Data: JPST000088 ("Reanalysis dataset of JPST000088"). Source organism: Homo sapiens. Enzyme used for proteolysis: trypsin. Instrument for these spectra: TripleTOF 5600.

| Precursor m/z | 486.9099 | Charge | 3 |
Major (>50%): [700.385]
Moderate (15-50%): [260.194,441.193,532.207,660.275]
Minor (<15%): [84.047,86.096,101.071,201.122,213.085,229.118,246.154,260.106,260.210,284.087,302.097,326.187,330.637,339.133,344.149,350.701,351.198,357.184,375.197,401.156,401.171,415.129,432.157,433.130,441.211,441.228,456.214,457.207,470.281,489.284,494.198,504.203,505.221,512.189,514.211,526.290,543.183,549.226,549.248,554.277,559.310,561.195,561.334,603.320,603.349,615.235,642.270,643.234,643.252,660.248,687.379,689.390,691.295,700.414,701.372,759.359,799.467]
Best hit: VEGDMQVPDLDIK - 0.99
Molecular formula: C62H103N15O23S
Calculated mass: 1457.7072 Da
Mass error: +0.5 ppm
Backbone bonds with an ion: 7 of 12
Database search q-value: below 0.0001
Protein: Neuroblast differentiation-associated protein AHNAK (AHNAK, Q09666)
Location: 3898-3910
Observed mass: 1457.708 Da
Interpreted peaks: 86.096 immonium L/I, 101.071 immonium Q, 201.122 a2, 229.118 b2, 260.106 internal MQ, 260.194 y2, 344.149 internal DLD, 350.701 y6++, 401.171 b4, 432.157 internal GDMQ, 532.207 b5, 603.349 y5, 642.270 b6-H2O, 643.234 b6-NH3, 660.275 b6, 700.385 y6, 799.467 y7